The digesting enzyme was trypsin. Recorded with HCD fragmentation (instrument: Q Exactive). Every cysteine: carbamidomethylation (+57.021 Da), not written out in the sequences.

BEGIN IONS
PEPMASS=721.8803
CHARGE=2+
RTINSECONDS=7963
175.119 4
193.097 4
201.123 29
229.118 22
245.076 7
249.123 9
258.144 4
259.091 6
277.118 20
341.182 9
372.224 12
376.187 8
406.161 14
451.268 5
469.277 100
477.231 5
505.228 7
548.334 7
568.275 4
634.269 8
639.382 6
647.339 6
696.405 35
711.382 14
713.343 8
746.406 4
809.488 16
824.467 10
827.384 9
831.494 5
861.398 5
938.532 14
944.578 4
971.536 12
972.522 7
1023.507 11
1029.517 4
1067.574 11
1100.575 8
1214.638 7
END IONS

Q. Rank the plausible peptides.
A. DIFEELGGLPPQK
Certainty: 0.99

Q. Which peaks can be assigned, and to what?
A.
- 201.123: a2
- 229.118: b2
- 249.123: FE-CO internal
- 258.144: y2-NH3
- 259.091: EE internal
- 277.118: FE internal
- 372.224: y3
- 376.187: b3
- 406.161: FEE internal
- 451.268: y4-H2O
- 469.277: y4
- 477.231: a4
- 505.228: b4
- 634.269: b5
- 639.382: y6
- 696.405: y7
- 809.488: y8
- 861.398: b8
- 938.532: y9
- 1067.574: y10
- 1214.638: y11

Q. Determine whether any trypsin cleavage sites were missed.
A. No.

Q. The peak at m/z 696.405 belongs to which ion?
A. Peak at m/z 696.405, assigned y7: the last 7 residues (GGLPPQK), charge 1+.